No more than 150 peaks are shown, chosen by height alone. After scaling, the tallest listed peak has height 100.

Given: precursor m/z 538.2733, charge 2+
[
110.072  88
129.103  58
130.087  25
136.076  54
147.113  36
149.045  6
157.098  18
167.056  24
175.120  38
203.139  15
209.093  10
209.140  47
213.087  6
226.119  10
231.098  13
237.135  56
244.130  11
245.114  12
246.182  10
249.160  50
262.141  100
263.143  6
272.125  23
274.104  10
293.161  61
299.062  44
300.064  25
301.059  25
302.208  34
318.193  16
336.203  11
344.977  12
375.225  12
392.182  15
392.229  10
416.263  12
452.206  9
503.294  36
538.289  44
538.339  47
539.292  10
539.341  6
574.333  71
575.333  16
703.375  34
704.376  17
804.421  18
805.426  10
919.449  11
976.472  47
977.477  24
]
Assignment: VGDTEASAVAR (confidence 99%)
Modified residues: none
Formula: C43H74N14O18
Intensity explained: 32%
Backbone bonds with an ion: 8 of 10
Protein match: Alpha-1-B glycoprotein (A1BG, F6VJR6)
Position in protein: 447-457
Protein's organism: Equus caballus
Residues whose order the peaks leave open: A8-A10
Peak labels: 574.333 y6, 129.103 a2, 976.472 y10, 175.120 y1, 503.294 y5, 703.375 y7, 977.477 y10 isotope, 272.125 b3, 804.421 y8, 157.098 b2, 704.376 y7 isotope, 575.333 y6 isotope, 416.263 y4, 244.130 a3, 919.449 y9, 805.426 y8 isotope, 274.104 internal GDT

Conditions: Sample origin: Equus caballus. Conditions of this sample: material: synovial fluid; digestion: Lys-C then trypsin. The protease here was trypsin. The peptides were measured on Q Exactive.